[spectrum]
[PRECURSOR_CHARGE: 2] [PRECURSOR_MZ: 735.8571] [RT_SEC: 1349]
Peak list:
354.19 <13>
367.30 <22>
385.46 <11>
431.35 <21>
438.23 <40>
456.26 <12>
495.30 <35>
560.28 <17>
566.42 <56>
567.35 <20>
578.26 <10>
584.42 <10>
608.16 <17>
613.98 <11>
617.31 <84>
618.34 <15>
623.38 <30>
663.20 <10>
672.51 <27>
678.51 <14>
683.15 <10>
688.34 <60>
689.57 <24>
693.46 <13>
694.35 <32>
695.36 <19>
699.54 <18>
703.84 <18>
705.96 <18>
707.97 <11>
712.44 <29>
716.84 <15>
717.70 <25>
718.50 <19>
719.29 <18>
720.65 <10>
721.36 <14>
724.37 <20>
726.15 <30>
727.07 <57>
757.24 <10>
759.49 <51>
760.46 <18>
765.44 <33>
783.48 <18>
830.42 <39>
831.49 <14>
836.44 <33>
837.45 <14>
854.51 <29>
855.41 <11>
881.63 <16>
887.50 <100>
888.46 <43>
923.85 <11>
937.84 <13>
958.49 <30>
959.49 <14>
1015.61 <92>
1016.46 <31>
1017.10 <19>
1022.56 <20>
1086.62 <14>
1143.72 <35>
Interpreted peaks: 367.30 = b6-H2O | 431.35 = y5 | 438.23 = b7-H2O | 456.26 = b7 | 495.30 = b8-H2O | 560.28 = y6 | 566.42 = b9-H2O | 567.35 = b9-H2O M+1 | 584.42 = b9 | 617.31 = y7 | 618.34 = y7 M+1 | 623.38 = b10-H2O | 688.34 = y8 | 712.44 = b11 | 727.07 = parent-H2O++ | 759.49 = y9 | 760.46 = y9 M+1 | 765.44 = b12-H2O | 783.48 = b12 | 830.42 = y10 | 831.49 = y10 M+1 | 836.44 = b13-H2O | 837.45 = b13-H2O M+1 | 854.51 = b13 | 855.41 = b13 M+1 | 887.50 = y11 | 888.46 = y11 M+1 | 958.49 = y12 | 959.49 = y12 M+1 | 1015.61 = y13 | 1016.46 = y13 M+1 | 1022.56 = b15-H2O | 1086.62 = y14 | 1143.72 = y15
Leading candidate: AGAGAGAGAGAAAGEAGGAR
Reliability: 99%
PTMs: none
Monoisotopic mass: 1469.6971 Da
Precursor error: +1.7 ppm
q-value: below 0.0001
Protein: Very-long-chain (3R)-3-hydroxyacyl-CoA dehydratase (HACD2, A0A8I3PIH1)
Residues: 63-82
Taxon: Canis lupus

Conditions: Organism: Canis lupus familiaris. Sample details: treatment: GST-galectin 8 pull-down; extract: apical biotinylation and two-step affinity purification. The digestion used trypsin. Spectra were recorded on LTQ Orbitrap Elite using CID fragmentation. Fragment tolerance: 0.5 m/z.